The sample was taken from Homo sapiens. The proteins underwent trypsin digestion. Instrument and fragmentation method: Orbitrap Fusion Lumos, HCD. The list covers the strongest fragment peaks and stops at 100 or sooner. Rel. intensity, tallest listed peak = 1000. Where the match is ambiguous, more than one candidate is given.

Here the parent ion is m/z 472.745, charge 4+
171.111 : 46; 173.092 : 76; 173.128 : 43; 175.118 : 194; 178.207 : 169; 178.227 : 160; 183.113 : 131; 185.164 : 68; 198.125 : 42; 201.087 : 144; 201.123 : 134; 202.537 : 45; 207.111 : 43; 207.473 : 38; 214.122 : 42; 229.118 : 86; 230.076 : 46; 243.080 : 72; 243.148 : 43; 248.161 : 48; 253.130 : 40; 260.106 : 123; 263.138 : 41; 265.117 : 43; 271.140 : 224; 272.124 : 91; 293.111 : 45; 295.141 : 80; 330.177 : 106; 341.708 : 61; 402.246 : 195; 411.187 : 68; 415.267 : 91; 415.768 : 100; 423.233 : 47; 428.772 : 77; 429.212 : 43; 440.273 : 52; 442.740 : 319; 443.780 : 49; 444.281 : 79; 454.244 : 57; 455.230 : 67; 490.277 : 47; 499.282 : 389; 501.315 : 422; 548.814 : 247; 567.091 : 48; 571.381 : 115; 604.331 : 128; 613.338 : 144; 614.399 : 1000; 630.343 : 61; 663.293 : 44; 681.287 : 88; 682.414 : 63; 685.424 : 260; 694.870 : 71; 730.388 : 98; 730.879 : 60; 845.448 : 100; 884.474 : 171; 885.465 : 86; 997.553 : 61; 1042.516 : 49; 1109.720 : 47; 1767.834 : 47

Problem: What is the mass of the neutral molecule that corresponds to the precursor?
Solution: 1886.951 Da, where the mass equals 4 times (m/z − 1.00728).

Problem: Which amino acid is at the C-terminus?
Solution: That is arginine (R).

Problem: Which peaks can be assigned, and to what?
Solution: 175.118: y1 | 440.273: y3 | 682.414: y4 | 341.708: y4(2+) | 884.474: y6 | 442.740: y6(2+) | 997.553: y7 | 499.282: y7(2+) | 548.814: y8(2+) | 613.338: y9(2+) | 694.870: y10(2+) | 730.388: y11(2+) | 229.118: b2 | 663.293: b6 | 490.277: y7-H2O(2+) | 604.331: y9-H2O(2+) | 411.187: b4-H2O | 201.123: a2 | 272.124: internal AEA

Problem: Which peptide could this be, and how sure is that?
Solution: EVAEAYEVLSDK(gg)HKR 0.95

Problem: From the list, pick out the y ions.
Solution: y1, y3, y4, y6, y7, y8, y9, y10 and y11.

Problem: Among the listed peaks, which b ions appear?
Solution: b2 and b6.

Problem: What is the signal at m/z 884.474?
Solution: m/z 884.474 is assigned as y6, that is, the last 6 residues (SDKHKR), charge 1+.

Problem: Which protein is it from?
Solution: DnaJ homolog subfamily B member 2 (DNAJB2, P25686), residues 48 to 62.